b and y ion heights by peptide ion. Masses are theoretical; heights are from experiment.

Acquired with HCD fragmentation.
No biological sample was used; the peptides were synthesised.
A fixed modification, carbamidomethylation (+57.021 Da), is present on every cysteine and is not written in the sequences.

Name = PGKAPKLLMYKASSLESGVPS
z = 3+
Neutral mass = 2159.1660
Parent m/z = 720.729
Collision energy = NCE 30
     Peak        mz    I(rel) annotation
        1   203.103       100      y(2)
        2   283.176         5      b(3)
        3   354.214         9      b(4)
        4   692.445         2      b(7)
        5   736.918         1  b(14)^2+
        6   793.460         3  b(15)^2+
        7   805.529         3      b(8)
        8   857.982         3  b(16)^2+
        9   901.498         2  b(17)^2+
       10   930.008        14  b(18)^2+
       11   936.570         2      b(9)
       12   979.543        20  b(19)^2+
       13  1099.633         2     b(10)

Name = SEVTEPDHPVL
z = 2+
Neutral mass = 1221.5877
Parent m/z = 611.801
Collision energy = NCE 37
     Peak        mz    I(rel) annotation
        1   217.082       100      b(2)
        2   231.170         2      y(2)
        3   316.150         7      b(3)
        4   328.223        18      y(3)
        5   339.184         1   y(6)^2+
        6   417.198         4      b(4)
        7   465.282        10      y(4)
        8   677.362        36      y(6)
        9   806.404         6      y(7)
       10   907.452        20      y(8)
       11  1006.520         9      y(9)

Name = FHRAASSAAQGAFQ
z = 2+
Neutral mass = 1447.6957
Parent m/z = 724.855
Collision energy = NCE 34
     Peak        mz    I(rel) annotation
        1   147.076       100      y(1)
        2   285.135        11      b(2)
        3   294.145        88      y(2)
        4   365.182         2      y(3)
        5   379.191         5   b(7)^2+
        6   414.709        31   b(8)^2+
        7   422.203         4      y(4)
        8   441.236        11      b(3)
        9   450.228        27   b(9)^2+
       10   512.273         3      b(4)
       11   514.257        37  b(10)^2+
       12   542.768        89  b(11)^2+
       13   550.262         3      y(5)
       14   578.286        22  b(12)^2+
       15   583.310        10      b(5)
       16   621.299         1      y(6)
       17   651.821         3  b(13)^2+
       18   670.342         4      b(6)
       19   757.374         6      b(7)
       20   828.411        23      b(8)
       21   899.448        36      b(9)
       22  1027.507        21     b(10)
       23  1084.528        17     b(11)
       24  1155.565        32     b(12)
       25  1164.576         5     y(12)
       26  1302.634         8     b(13)

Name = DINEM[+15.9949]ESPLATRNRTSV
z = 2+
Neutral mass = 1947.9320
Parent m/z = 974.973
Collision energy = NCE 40
     Peak        mz    I(rel) annotation
        1   118.086         3      y(1)
        2   205.118        11      y(2)
        3   229.118        86      b(2)
        4   343.161        95      b(3)
        5   452.752         4   y(8)^2+
        6   462.267        19      y(4)
        7   472.204        50      b(4)
        8   557.820        62  y(10)^2+
        9   576.310        35      y(5)
       10   601.336       100  y(11)^2+
       11   665.857        20  y(12)^2+
       12   732.411         7      y(6)
       13   833.459         6      y(7)
       14   904.496         6      y(8)
       15   917.460         5  y(16)^2+
       16  1114.633        11     y(10)

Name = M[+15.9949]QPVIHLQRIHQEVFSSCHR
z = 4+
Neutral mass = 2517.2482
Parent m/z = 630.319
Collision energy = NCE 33
     Peak        mz    I(rel) annotation
        1   175.119        29      y(1)
        2   216.096         2   y(5)^3+
        3   276.101        31      b(2)
        4   280.124         2   y(4)^2+
        5   312.178         4      y(2)
        6   323.640         4   y(5)^2+
        7   397.174         4   y(6)^2+
        8   446.708         2   y(7)^2+
        9   472.222         4      b(4)
       10   542.956         8  b(13)^3+
       11   559.241        18      y(4)
       12   645.324        33  y(15)^3+
       13   646.273        43      y(5)
       14   683.023        18  b(17)^3+
       15   716.041         8  y(17)^3+
       16   748.392       100  y(18)^3+
       17   778.381         4  y(12)^2+
       18   793.341        63      y(6)
       19   813.930         8  b(13)^2+
       20   842.410        27  y(13)^2+
       21   892.409        20      y(7)
       22   898.952        41  y(14)^2+
       23   967.482        37  y(15)^2+
       24  1021.452        14      y(8)
       25  1024.031        18  b(17)^2+
       26  1149.511         4      y(9)

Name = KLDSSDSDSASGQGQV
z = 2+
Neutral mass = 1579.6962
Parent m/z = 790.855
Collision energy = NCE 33
     Peak        mz    I(rel) annotation
        1   118.086         6      y(1)
        2   242.186        11      b(2)
        3   246.145        38      y(2)
        4   303.166        51      y(3)
        5   357.213        26      b(3)
        6   444.245        12      b(4)
        7   488.246        14      y(5)
        8   547.236        21  b(11)^2+
        9   575.278        25      y(6)
       10   575.747        10  b(12)^2+
       11   639.776        17  b(13)^2+
       12   646.315        47      y(7)
       13   668.287        43  b(14)^2+
       14   732.316         9  b(15)^2+
       15   733.348        16      y(8)
       16   848.374        54      y(9)
       17   935.406        46     y(10)
       18  1006.432       100     b(10)
       19  1093.464        66     b(11)
       20  1150.486        25     b(12)
       21  1278.544        37     b(13)
       22  1335.566        17     b(14)